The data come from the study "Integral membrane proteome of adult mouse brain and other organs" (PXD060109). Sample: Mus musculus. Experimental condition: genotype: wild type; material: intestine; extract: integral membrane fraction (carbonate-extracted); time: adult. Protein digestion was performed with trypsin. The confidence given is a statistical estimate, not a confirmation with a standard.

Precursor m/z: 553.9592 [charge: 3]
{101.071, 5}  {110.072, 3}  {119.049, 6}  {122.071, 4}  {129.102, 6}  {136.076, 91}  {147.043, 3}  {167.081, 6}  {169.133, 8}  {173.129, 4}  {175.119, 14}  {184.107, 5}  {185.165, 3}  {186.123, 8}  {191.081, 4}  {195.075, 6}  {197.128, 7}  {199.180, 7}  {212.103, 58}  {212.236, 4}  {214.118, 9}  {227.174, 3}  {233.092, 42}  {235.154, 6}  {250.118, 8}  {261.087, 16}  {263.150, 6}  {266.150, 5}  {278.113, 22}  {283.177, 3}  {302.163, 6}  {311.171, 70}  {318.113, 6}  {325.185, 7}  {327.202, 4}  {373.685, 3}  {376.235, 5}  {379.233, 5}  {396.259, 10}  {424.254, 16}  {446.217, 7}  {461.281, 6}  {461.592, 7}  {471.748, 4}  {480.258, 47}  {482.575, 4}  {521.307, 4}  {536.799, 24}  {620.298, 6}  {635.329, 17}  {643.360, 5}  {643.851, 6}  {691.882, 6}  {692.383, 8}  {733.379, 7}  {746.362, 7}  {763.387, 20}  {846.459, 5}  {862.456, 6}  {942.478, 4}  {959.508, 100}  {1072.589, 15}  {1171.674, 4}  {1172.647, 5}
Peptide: YNPNVLPVQC(+71.04)TGKR
Estimated probability: 90%
Modified residues: propionamide on C10 | Calculated mass: 1658.8563 Da | Precursor error: -0.3 ppm | Explained intensity: 77% | Bond coverage: 10 of 13 | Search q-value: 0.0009 | Taxon: Mus musculus | Neutral mass: 1658.856 Da
What each peak is: 175.119: y1; 461.281: y4; 635.329: y5; 763.387: y6; 862.456: y7; 959.508: y8; 480.258: y8^2; 1072.589: y9; 536.799: y9^2; 1171.674: y10; 643.360: y11^2; 691.882: y12^2; 461.592: y12^3; 278.113: b2; 746.362: y6-NH3; 373.685: y6-NH3^2; 942.478: y8-NH3; 471.748: y8-NH3^2; 261.087: b2-NH3; 250.118: a2; 169.133: PV-CO internal; 184.107: NP-CO internal; 186.123: GK internal; 197.128: PV internal; 212.103: NP internal; 214.118: NV internal; 311.171: PNV internal; 325.185: PVQ internal; 327.202: NVL internal; 424.254: PNVL internal; 521.307: PNVLP internal; 101.071: immonium Q; 136.076: immonium Y; 692.383: y12^2 M+1